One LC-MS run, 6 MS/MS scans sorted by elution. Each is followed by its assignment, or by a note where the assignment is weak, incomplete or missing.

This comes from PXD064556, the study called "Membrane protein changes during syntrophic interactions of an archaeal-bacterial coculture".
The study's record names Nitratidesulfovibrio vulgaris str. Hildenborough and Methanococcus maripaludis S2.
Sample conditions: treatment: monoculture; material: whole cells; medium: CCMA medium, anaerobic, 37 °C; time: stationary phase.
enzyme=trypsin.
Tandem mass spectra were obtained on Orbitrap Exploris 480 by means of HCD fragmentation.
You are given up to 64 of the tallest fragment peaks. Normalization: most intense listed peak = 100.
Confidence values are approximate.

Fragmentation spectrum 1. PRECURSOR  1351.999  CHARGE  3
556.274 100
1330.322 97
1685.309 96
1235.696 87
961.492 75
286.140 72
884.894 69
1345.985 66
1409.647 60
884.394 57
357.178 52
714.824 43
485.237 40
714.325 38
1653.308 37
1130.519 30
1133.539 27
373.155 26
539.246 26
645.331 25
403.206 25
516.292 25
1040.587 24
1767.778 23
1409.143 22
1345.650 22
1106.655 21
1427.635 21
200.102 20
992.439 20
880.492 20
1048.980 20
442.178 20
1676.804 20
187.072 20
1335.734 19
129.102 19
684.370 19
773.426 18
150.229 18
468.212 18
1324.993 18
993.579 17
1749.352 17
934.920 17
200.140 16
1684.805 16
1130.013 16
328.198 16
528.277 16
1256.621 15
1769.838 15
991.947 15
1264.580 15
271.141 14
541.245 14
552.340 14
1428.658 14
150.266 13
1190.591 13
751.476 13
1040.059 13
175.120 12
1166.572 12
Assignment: DAVAQAKPVLLEPM[Oxidation]QSVYINTPQDYMGDGMKEINNR via the M+2 peak (prob. 65%); else DAVAQAKPVLLEPM[Oxidation]QSVYIN[Deamidated]TPQDYMGDGMKEINNR via the M+1 peak (prob. 20%); else DAVAQAKPVLLEP[Oxidation]MQSVYINTPQDYMGDGMKEINNR via the M+2 peak (prob. 5%)
Organism: Methanococcus maripaludis
Neutral mass: 4052.975 Da (M+2 peak)
Ions assigned for the leading candidate: b6 556.274, y29^2 M+1 1685.309, b12 1235.696, y8 961.492, b3 286.140, y15^2 M+1 884.894, prec-17^3 M+1 1345.985, y12-18 1409.647, y15^2 884.394, b4 357.178, y12^2 M+1 714.824, b5 485.237, y12^2 714.325, y19^2 M+1 1130.519, y10 1133.539, internal PM[Oxidation]Q 373.155, b6-17 539.246, y5 645.331, y3 403.206, y4 516.292, y15 1767.778, y24^2 1409.143, prec-17^3 1345.650, b11 1106.655, y12 1427.635, internal AQ 200.102, b9 880.492, b2 187.072, b7 684.370, y6 773.426, b5-17 468.212, b10 993.579, y16^2 934.920, internal AK 200.140, y29^2 1684.805, y19^2 1130.013, internal QAK 328.198, a6 528.277, y17^2 991.947, y11 1264.580, internal AQA 271.141, internal PVLLE 552.340, y1 175.120

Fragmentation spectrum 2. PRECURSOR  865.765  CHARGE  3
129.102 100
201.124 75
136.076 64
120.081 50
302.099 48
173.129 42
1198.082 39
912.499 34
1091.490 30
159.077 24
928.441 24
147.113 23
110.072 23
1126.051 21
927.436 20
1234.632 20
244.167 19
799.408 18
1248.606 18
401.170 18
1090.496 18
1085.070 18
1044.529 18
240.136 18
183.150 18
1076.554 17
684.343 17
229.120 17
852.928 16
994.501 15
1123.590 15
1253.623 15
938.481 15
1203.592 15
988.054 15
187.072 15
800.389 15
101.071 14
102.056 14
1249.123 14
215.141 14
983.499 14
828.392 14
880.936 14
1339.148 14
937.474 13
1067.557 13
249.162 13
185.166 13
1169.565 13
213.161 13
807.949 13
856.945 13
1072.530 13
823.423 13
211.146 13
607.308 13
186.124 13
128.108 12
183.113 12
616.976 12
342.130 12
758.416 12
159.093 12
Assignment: unknown
Neutral mass: 2594.273 Da

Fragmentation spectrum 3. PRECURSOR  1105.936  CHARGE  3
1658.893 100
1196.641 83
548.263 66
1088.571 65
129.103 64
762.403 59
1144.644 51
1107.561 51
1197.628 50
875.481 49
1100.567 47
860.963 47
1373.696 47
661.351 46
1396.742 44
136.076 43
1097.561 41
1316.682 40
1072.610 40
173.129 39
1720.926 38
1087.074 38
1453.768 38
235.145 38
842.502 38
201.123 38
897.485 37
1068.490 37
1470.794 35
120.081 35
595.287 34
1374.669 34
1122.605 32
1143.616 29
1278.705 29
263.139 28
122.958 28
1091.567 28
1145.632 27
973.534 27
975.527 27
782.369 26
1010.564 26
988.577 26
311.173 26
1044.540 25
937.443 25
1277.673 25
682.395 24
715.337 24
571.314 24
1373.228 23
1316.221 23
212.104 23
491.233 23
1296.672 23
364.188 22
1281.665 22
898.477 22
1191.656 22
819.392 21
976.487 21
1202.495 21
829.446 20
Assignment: TTIDKLAVMVAPNVGGEIDLSTTILTLGTGDAK via the M+1 peak (prob. 50%); else TTIDKLAVMVAPN[Deamidated]VGGEIDLSTTILTLGTGDAK (prob. 20%); else none of these (prob. 30%)
A deamidated peptide is hard to tell from a heavier isotope of the unmodified one.
Neutral mass: 3314.786 Da (M+1 peak)
Ions assigned for the leading candidate: y6 548.263, y1-18 129.103, y8 762.403, y9 875.481, y7 661.351, b10 1072.610, b8 842.502, y2-17 201.123, b9 973.534, y10 988.577, y13 1277.673

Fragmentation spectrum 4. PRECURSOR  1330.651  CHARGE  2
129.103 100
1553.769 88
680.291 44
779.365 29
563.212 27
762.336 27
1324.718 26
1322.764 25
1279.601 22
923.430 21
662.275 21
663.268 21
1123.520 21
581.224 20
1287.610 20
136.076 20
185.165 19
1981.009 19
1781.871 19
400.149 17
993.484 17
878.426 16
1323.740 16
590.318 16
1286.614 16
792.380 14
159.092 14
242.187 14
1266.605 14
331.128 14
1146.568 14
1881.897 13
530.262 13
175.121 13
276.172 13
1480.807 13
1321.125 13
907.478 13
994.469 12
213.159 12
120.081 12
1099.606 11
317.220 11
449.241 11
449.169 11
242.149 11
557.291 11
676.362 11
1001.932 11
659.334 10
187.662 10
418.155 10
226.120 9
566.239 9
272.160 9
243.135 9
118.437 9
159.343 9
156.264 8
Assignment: NSESYVVVDLPGIYSLMSDSIDQK via the M+1 peak (prob. 99%)
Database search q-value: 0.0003
Organism: Methanococcus maripaludis
Neutral mass: 2659.287 Da (M+1 peak)
Ions assigned: y1-18 129.103, y14 1553.769, b6 680.291, b7 779.365, b5-18 563.212, b7-17 762.336, y8 923.430, b6-18 662.275, b6-17 663.268, y10 1123.520, b5 581.224, y11 M+1 1287.610, imm(Y) 136.076, y16 1781.871, b4-18 400.149, b8 878.426, y5 590.318, y11 1286.614, y7 792.380, b3 331.128, prec-18^2 1321.125, internal SYVV 449.241, b4 418.155

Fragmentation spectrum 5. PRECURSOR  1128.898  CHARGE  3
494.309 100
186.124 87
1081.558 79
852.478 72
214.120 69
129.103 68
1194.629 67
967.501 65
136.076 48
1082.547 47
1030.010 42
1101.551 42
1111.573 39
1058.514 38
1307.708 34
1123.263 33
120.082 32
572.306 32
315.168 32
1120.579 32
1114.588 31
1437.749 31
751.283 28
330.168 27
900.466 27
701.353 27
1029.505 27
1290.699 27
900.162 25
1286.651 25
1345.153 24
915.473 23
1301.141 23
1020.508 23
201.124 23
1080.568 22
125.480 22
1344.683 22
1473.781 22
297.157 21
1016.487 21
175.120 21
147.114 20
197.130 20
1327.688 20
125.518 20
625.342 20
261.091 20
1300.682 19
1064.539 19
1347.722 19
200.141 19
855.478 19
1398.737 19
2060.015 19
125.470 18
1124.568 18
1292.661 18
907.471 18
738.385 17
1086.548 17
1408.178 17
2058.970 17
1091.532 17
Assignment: NVTTGVELTGQNLPDFMMEILNN[Deamidated]GGLMPHLK (prob. 90%)
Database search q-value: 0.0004
Organism: Methanococcus maripaludis
Neutral mass: 3383.672 Da
Ions assigned: y4 494.309, a2 186.124, y10 1081.558, y8 852.478, b2 214.120, y1-18 129.103, y11 1194.629, y9 967.501, b11-18 1082.547, y18^2 M+1 1030.010, y12 1307.708, imm(F) 120.082, b6 572.306, b3 315.168, internal PDFMME 751.283, b7 701.353, y18^2 1029.505, y12-17 1290.699, b9 915.473, y18-18^2 1020.508, internal VT 201.124, b3-18 297.157, y1 147.114, b13 1327.688, y5 625.342, internal ME 261.091, y10-17 1064.539

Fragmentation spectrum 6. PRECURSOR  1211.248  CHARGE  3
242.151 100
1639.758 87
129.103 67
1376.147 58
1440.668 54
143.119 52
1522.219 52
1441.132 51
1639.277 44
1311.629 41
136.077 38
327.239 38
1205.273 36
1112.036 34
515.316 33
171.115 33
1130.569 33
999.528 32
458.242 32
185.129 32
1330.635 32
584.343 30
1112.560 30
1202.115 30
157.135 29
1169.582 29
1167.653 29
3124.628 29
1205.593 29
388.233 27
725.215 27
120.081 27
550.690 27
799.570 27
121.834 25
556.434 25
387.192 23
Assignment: ALGISFYEEGDLNYETSN[Deamidated]EDSEFTLGDFIKVK (prob. 45%); else none of these (prob. 55%)
Neutral mass: 3630.722 Da
Ions assigned: b3 242.151, y1-18 129.103, y24^2 1376.147, y25^2 1440.668, y26^2 1522.219, y28^2 1639.277, y23^2 1311.629, imm(Y) 136.077, y19^2 1112.036, b2 185.129, y10^2 584.343, a2 157.135, prec-17^3 1205.593, imm(F) 120.081, internal TLGD 387.192